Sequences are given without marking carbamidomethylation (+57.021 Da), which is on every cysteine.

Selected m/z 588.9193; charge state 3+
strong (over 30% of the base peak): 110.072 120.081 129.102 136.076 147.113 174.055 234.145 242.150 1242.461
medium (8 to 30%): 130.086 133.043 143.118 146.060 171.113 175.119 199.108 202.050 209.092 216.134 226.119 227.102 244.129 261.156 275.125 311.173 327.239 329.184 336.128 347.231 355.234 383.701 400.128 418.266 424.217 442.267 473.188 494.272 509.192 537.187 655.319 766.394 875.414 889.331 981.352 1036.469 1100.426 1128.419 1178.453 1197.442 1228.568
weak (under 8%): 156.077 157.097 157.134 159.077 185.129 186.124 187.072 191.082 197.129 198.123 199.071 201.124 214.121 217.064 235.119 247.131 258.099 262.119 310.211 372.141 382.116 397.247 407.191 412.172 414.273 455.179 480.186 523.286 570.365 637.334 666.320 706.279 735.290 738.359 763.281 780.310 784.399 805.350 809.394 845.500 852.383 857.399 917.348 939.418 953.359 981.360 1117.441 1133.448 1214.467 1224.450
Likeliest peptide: M(+15.99)DHHPEW(+31.99)FNVYNK - 85%
PTMs: oxidation on M1 and dioxidation on W7; Chemical formula: C79H105N21O24S; Calculated mass: 1763.7362 Da; Matched intensity: 45%; Bonds covered: 9 of 12; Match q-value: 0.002; Neutral mass: 1763.736 Da
What each peak is:
  147.113 y1
  261.156 y2
  424.217 y3
  523.286 y4
  637.334 y5
  784.399 y6
  1228.568 y9
  400.128 b3
  537.187 b4
  763.281 b6
  981.352 b7
  1128.419 b8
  1242.461 b9
  129.102 y1-H2O
  130.086 y1-NH3
  244.129 y2-NH3
  407.191 y3-NH3
  199.071 b2-CH4SO
  336.128 b3-CH4SO
  382.116 b3-H2O
  473.188 b4-CH4SO
  917.348 b7-CH4SO
  1224.450 b9-H2O
  509.192 a4
  735.290 a6
  953.359 a7
  1100.426 a8
  1214.467 a9
  480.186 internal W(+31.99)FN
  706.279 internal PEW(+31.99)FN
  805.350 internal PEW(+31.99)FNV
  110.072 H immonium
  120.081 F immonium
  136.076 Y immonium

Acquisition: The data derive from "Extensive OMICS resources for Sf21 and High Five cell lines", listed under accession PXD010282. The study covers Spodoptera frugiperda and Trichoplusia ni. Cleaved with trypsin. The peak lists were processed by MaxQuant, which moves fragments of known charge to their 1+ m/z.